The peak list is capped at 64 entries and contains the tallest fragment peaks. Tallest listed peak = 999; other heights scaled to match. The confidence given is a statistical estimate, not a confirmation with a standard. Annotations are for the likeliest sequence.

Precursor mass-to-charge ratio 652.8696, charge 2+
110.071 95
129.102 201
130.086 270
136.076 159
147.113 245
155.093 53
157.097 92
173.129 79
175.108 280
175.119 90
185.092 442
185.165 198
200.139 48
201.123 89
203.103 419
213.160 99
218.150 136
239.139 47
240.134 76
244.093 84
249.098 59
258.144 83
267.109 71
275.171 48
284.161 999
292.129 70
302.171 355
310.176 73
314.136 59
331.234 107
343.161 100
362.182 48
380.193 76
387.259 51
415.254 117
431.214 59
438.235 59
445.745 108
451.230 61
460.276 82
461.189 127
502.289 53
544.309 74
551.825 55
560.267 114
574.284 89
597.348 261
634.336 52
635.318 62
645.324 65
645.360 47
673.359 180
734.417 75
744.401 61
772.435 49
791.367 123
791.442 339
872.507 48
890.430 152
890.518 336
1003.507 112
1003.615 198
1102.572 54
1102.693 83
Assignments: 147.113 = y1; 218.150 = y2; 331.234 = y3; 460.276 = y4; 445.745 = y8++; 502.289 = y9++; 551.825 = y10++; 203.103 = b2; 302.171 = b3; 415.254 = b4; 129.102 = y1-H2O; 130.086 = y1-NH3; 200.139 = y2-H2O; 201.123 = y2-NH3; 185.092 = b2-H2O; 284.161 = b3-H2O; 175.108 = a2; 387.259 = a4; 157.097 = internal VG; 185.165 = internal VI-CO; 213.160 = internal VI; 267.109 = internal HQ[Deamidated]; 380.193 = internal HQ[Deamidated]L; 431.214 = internal VGHH; 451.230 = internal HQ[Deamidated]LA; 461.189 = internal GHHQ[Deamidated]; 110.071 = Imm-H
Assignment: TTVIVGHHQ[Deamidated]LAK
Assignment confidence: high
Runners-up: none found
Mods: deamidation on Q9
Molecular formula: C58H97N17O17
Matched intensity: 57%
From protein: Steroid 17-alpha-hydroxylase/17,20 lyase (CYP17A1, P05093)
Protein positions: 72-83
Species: Homo sapiens
Observed mass: 1303.725 Da
Residues the ladder does not order: V5-H8

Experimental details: The sample under study is from Homo sapiens. The sample was digested using trypsin. Spectra were acquired by HCD fragmentation.